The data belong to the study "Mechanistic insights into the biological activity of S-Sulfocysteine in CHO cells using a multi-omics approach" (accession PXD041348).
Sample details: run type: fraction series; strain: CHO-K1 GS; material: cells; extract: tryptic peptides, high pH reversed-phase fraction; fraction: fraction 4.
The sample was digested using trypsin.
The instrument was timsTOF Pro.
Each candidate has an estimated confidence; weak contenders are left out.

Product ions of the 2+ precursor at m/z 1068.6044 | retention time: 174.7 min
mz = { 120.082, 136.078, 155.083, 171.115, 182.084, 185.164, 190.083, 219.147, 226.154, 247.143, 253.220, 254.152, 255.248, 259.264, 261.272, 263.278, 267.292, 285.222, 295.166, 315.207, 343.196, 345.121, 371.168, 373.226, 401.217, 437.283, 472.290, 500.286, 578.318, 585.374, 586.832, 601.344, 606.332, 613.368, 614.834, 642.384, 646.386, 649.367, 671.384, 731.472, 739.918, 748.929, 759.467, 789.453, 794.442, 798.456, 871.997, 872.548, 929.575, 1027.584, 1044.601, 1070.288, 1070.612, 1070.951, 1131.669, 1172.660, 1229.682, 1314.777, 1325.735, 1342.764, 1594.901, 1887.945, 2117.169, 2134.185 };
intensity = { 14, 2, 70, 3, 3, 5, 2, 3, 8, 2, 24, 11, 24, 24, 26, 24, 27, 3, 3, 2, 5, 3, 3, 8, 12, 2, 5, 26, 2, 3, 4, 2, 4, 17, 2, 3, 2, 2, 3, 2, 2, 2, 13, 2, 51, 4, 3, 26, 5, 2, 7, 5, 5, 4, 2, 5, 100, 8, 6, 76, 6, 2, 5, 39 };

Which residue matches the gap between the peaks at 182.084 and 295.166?
gap=113.082; residue=leucine or isoleucine (L/I); residue mass=113.084

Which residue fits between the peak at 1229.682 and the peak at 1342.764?
Gap 113.082: leucine or isoleucine (L/I), residue mass 113.084.

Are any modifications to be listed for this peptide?
Yes. Modification list: a TMTpro tag on the N-terminus.

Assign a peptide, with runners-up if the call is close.
1. [TMTpro]-VANGLLGDQGLPGVFVLY: confident, 99%

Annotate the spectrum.
120.08 immonium F
136.08 immonium Y
155.08 int PG
182.08 y1
219.15 int VF-CO
247.14 int VF
254.15 int PGV
295.17 y2
401.22 int PGVF
500.29 int PGVFV
613.37 int PGVFVL
646.39 b4
731.47 a5
759.47 b5
794.44 y7
872.55 b6
929.58 b7
1027.58 b8-NH3
1044.60 b8
1172.66 b9
1229.68 b10
1314.78 a11
1325.74 b11-NH3
1342.76 b11